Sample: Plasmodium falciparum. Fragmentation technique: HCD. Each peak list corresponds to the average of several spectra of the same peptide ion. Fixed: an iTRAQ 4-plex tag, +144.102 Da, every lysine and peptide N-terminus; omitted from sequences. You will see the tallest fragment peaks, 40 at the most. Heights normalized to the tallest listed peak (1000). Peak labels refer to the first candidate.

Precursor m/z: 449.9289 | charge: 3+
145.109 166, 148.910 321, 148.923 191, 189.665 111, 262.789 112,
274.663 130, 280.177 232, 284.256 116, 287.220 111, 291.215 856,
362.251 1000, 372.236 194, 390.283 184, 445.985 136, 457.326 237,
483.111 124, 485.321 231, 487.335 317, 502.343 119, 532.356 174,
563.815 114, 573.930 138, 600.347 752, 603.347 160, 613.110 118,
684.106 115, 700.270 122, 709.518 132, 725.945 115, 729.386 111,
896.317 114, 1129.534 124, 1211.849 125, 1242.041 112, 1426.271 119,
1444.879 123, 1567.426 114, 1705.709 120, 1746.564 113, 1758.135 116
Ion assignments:
y2+: 362.251
y1+: 291.215
b5+: 600.347
y3-H2O+: 457.326
b4+: 485.321
b3+: 372.236
y4+: 532.356
intact tag: 145.109
a2+: 287.220
b6+: 729.386
Assignment: GLGLDESGLAK (0.99)
Mods: only the fixed ones | Chemical formula: C53[13C]6H102N14[15N]2O19 | Calculated mass: 1346.7649 Da | Bonds covered: 7 of 10